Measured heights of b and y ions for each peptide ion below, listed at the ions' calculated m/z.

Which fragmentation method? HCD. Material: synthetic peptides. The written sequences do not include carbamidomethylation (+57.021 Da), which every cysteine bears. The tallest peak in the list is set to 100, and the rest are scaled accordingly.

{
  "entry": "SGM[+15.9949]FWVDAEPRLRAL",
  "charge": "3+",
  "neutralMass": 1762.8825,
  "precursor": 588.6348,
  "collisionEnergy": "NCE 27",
  "ms2": [[132.102,2,"y1"],[145.061,2,"b2"],[292.096,22,"b3"],[363.243,14,"y6(2+)"],[439.165,5,"b4"],[463.283,19,"y8(2+)"],[520.796,17,"y9(2+)"],[570.330,50,"y10(2+)"],[625.244,4,"b5"],[663.370,87,"y11(2+)"],[725.478,2,"y6"],[736.904,100,"y12(2+)"],[810.422,7,"y13(2+)"],[838.932,2,"y14(2+)"]]
}

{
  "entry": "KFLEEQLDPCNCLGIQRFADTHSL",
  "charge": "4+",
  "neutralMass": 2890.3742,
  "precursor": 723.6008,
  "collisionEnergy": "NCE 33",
  "ms2": [[110.071,100,"imm H"],[132.102,10,"y1"],[219.134,21,"y2"],[276.171,15,"b2"],[324.174,5,"b5(2+)"],[356.193,36,"y3"],[388.203,11,"b6(2+)"],[389.255,37,"b3"],[444.745,3,"b7(2+)"],[457.241,47,"y4"],[473.741,2,"y8(2+)"],[502.258,5,"b8(2+)"],[506.589,2,"y13(3+)"],[518.297,29,"b4"],[537.770,6,"y9(2+)"],[550.785,3,"b9(2+)"],[572.267,11,"y5"],[594.312,5,"y10(2+)"],[597.947,4,"y15(3+)"],[622.823,37,"y11(2+)"],[630.298,99,"y16(3+)"],[643.305,5,"y6"],[647.340,38,"b5"],[679.365,20,"y12(2+)"],[706.335,2,"y18(3+)"],[750.366,6,"b18(3+)"],[759.380,25,"y13(2+)"],[767.837,10,"b12(2+)"],[775.398,71,"b6"],[790.373,5,"y7"],[816.402,40,"y14(2+)"],[896.417,24,"y15(2+)"],[944.943,68,"y16(2+)"],[1002.457,8,"y17(2+)"],[1003.509,74,"b8"],[1074.533,6,"y9"],[1244.638,7,"y11"]]
}

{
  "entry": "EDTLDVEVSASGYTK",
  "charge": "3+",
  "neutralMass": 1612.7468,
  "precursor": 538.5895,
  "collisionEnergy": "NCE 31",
  "ms2": [[147.113,12,"y1"],[245.077,27,"b2"],[248.160,13,"y2"],[346.124,5,"b3"],[357.177,2,"y7(2+)"],[411.224,5,"y3"],[468.245,4,"y4"],[471.232,4,"y9(2+)"],[520.767,12,"y10(2+)"],[555.277,18,"y5"],[574.235,18,"b5"],[626.314,35,"y6"],[673.304,14,"b6"],[713.346,100,"y7"],[802.346,17,"b7"],[812.415,31,"y8"],[941.457,10,"y9"]]
}

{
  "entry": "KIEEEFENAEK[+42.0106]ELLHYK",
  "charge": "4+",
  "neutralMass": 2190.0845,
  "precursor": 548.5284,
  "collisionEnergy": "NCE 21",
  "ms2": [[242.186,2,"b2"],[310.176,3,"y2"],[315.161,4,"b5(2+)"],[367.869,2,"y8(3+)"],[371.229,6,"b3"],[388.695,4,"b6(2+)"],[391.549,5,"y9(3+)"],[401.727,1,"y6(2+)"],[429.563,14,"y10(3+)"],[447.235,3,"y3"],[453.216,10,"b7(2+)"],[472.577,7,"y11(3+)"],[486.779,9,"y7(2+)"],[500.271,12,"b4"],[510.238,5,"b8(2+)"],[521.600,17,"y12(3+)"],[545.756,5,"b9(2+)"],[551.301,26,"y8(2+)"],[560.319,1,"y4"],[586.819,37,"y9(2+)"],[629.314,58,"b5"],[643.841,100,"y10(2+)"],[708.362,48,"y11(2+)"],[776.383,33,"b6"],[781.896,22,"y12(2+)"],[802.446,1,"y6"],[905.425,11,"b7"],[972.551,1,"y7"],[1019.468,5,"b8"]]
}